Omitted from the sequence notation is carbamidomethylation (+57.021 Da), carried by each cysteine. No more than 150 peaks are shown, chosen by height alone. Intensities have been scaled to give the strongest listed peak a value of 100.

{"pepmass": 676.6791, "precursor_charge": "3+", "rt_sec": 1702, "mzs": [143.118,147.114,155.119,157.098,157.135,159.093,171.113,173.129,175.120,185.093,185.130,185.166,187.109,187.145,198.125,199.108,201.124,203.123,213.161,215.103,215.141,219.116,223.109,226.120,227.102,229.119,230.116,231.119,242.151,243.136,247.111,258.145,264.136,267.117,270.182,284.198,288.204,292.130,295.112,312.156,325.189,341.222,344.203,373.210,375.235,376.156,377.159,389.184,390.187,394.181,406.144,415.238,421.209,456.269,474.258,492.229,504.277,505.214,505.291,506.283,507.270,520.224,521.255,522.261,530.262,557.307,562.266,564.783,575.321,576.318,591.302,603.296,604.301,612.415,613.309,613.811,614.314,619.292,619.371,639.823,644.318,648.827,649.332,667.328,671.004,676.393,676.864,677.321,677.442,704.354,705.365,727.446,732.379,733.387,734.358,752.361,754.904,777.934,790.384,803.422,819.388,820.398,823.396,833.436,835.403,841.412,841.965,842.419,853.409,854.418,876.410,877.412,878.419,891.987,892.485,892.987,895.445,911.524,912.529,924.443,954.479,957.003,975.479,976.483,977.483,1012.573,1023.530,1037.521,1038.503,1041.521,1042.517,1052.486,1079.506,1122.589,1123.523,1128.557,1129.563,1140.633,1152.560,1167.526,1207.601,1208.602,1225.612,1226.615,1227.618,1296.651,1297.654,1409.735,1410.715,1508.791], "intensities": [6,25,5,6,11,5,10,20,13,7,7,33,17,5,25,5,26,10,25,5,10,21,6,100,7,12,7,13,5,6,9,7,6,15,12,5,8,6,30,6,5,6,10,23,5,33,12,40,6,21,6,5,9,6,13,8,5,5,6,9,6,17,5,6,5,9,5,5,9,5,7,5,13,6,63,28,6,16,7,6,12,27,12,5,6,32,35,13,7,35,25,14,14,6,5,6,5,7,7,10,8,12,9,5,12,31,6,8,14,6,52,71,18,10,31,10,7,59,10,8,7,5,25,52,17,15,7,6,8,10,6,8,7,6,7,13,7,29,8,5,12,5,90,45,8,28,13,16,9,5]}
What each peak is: 147.11 -> y1, 157.10 -> PS-CO internal, 157.14 -> LA-CO internal, 171.11 -> TP-CO internal, 173.13 -> SL-CO internal, 185.09 -> PS internal, 185.13 -> LA internal, 185.17 -> VL-CO internal, 187.11 -> y3(2+), 198.13 -> a2, 199.11 -> TP internal, 201.12 -> SL internal, 203.12 -> MV-CO internal, 213.16 -> VL internal, 226.12 -> b2, 227.10 -> PE internal, 229.12 -> y4-NH3(2+), 231.12 -> MV internal, 258.15 -> y2-H2O, 264.14 -> QY-CO internal, 267.12 -> YM-CO internal, 284.20 -> VLA internal, 292.13 -> QY internal, 295.11 -> YM internal, 344.20 -> MVL internal, 373.21 -> y3, 389.18 -> b3, 390.19 -> b3 13C, 394.18 -> YMV internal, 415.24 -> MVLA internal, 421.21 -> y7(2+), 474.26 -> y4, 492.23 -> a4, 507.27 -> YMVL internal, 520.22 -> b4, 564.78 -> y10(2+), 591.30 -> a5, 603.30 -> y5, 604.30 -> y11-H2O(2+), 613.31 -> y11(2+), 613.81 -> y11(2+) 13C, 614.31 -> y11(2+) 13C2, 619.29 -> b5, 639.82 -> y12-H2O(2+), 648.83 -> y12(2+), 649.33 -> y12(2+) 13C, 671.00 -> parent-NH3(3+), 704.35 -> y6, 732.38 -> b6, 733.39 -> b6 13C, 754.90 -> y14(2+), 803.42 -> b7, 823.40 -> y7-H2O, 841.41 -> y7, 842.42 -> y7 13C, 1041.52 -> y9, 1042.52 -> y9 13C, 1128.56 -> y10, 1129.56 -> y10 13C, 1207.60 -> y11-H2O, 1208.60 -> y11-H2O 13C, 1225.61 -> y11, 1226.62 -> y11 13C, 1227.62 -> y11 13C2, 1296.65 -> y12, 1297.65 -> y12 13C, 1409.74 -> y13, 1508.79 -> y14
First choice: PQYMVLAPSSLHTETPEK (high, 99%)
PTMs: none
Formula: C90H142N22O29S
Monoisotopic mass: 2027.0034 Da
Error: +6.0 ppm
Intensity explained: 53%
Source protein: Alpha-2-macroglobulin (A2M, F6QAD8)
Location: 29-46
Order not shown by the fragments: P1-Q2, S10-L11, P16-E17

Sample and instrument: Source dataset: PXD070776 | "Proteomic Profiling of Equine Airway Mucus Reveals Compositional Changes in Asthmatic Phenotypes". The biological material was derived from Equus caballus. Conditions of this sample: material: airway mucus from bronchoalveolar lavage fluid; extract: Alcian Blue precipitated mucus pellet, FASP tryptic digest. Enzymatic digestion was performed using trypsin. Fragmentation by HCD; spectra measured on Q Exactive HF.